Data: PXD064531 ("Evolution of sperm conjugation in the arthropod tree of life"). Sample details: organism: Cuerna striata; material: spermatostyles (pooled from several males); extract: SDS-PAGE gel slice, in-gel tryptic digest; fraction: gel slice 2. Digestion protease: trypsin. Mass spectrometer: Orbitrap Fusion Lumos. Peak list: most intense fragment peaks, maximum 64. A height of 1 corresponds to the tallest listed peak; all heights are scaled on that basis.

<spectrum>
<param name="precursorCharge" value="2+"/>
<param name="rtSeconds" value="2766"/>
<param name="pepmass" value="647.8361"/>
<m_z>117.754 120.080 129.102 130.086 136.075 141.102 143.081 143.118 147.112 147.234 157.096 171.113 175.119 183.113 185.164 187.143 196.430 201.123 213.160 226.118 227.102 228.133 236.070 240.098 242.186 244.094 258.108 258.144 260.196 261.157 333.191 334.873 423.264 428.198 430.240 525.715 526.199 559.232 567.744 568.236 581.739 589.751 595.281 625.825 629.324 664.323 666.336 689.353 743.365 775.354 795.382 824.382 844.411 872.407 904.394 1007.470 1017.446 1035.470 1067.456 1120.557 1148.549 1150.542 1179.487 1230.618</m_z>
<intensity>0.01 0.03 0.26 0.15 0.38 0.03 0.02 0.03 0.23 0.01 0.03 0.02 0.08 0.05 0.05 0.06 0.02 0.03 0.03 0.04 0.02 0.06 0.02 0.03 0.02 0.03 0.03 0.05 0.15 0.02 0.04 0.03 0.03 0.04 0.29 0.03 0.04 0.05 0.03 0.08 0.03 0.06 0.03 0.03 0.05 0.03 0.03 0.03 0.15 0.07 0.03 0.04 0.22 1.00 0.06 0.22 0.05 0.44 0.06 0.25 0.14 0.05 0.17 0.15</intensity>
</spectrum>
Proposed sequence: TLREENEYLK
How sure: very strong, 99%
PTMs: none
Calculated monoisotopic mass: 1293.6565 Da
Matched intensity: 65%
Bond coverage: 6 of 9
Source protein: Dynein regulatory complex protein 1/2 N-terminal domain-containing protein (g.22132, A0A1B6H2H7)
Precursor neutral mass: 1293.658 Da
Annotation: 129.10 y(1)-H2O, 130.09 y(1)-NH3, 136.08 Imm-Y, 147.11 y(1), 187.14 a(2), 242.19 y(2)-H2O, 244.09 int(EN), 260.20 y(2), 423.26 y(3), 428.20 b(7)-NH3²⁺, 629.32 b(5), 666.34 y(5), 743.37 b(6), 795.38 y(6), 844.41 a(7), 872.41 b(7), 1007.47 a(8), 1017.45 b(8)-H2O, 1035.47 b(8), 1120.56 a(9), 1148.55 b(9)